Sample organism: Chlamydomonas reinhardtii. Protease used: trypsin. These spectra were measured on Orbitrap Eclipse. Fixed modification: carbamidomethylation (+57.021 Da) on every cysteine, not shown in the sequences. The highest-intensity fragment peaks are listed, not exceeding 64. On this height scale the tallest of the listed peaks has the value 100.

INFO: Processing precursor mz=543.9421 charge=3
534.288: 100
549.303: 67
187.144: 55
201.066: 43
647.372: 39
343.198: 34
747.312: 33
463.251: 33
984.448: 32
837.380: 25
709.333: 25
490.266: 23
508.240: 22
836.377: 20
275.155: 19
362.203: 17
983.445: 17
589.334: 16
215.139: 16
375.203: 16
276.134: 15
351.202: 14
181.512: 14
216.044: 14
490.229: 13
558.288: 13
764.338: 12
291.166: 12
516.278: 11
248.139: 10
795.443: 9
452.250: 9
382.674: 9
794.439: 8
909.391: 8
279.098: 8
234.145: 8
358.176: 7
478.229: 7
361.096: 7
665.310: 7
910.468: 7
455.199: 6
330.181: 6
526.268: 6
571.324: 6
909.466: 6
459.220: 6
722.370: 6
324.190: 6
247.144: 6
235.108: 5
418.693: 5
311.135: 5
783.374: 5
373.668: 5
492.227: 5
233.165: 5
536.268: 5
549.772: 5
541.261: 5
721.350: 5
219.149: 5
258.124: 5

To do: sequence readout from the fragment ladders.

With a charge of 3+, the precursor at m/z 543.9421 amounts to 1628.804 Da as a neutral molecule.

Here is the y series, read from the C-terminus and starting from water plus a proton (19.018):
y2 234.145: +215.127 = a gap that could be K + S
y3 291.166: +57.021 = G
y4 362.203: +71.037 = A
y5 463.251: +101.048 = T
y6 534.288: +71.037 = A
y7 647.372: +113.084 = L/I
y8 794.439: +147.067 = F
y9 909.466: +115.027 = D
Subtract the last y ion from the whole peptide (MH+): 720.35 = a gap of unknown composition

The b series goes from the N-terminus, and its starting value is a proton (1.007):
b 330.181: +329.174 = a gap of unknown composition
b 459.220: +129.039 = E
b 558.288: +99.068 = V
b 721.350: +163.062 = Y
b 836.377: +115.027 = D
b 983.445: +147.068 = F

These singly charged ions give only part of the sequence: {329.174}EVYDFLATAG{215.127}. Each L may be isoleucine.

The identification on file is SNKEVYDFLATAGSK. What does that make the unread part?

The gap of 329.174 is SNK, calculated 329.170.
The gap of 215.127 is SK, calculated 215.127.
Total: 1628.805 Da calculated, 1628.804 Da from the precursor.

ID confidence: 99%
Ion assignments:
| m/z | ion |
|---|---|
| 234.145 | y2 |
| 291.166 | y3 |
| 362.203 | y4 |
| 463.251 | y5 |
| 534.288 | y6 |
| 647.372 | y7 |
| 324.190 | y7++ |
| 794.439 | y8 |
| 909.466 | y9 |
| 330.181 | b3 |
| 459.220 | b4 |
| 558.288 | b5 |
| 721.350 | b6 |
| 836.377 | b7 |
| 418.693 | b7++ |
| 983.445 | b8 |
| 492.227 | b8++ |
| 516.278 | y6-H2O |
| 541.261 | b5-NH3 |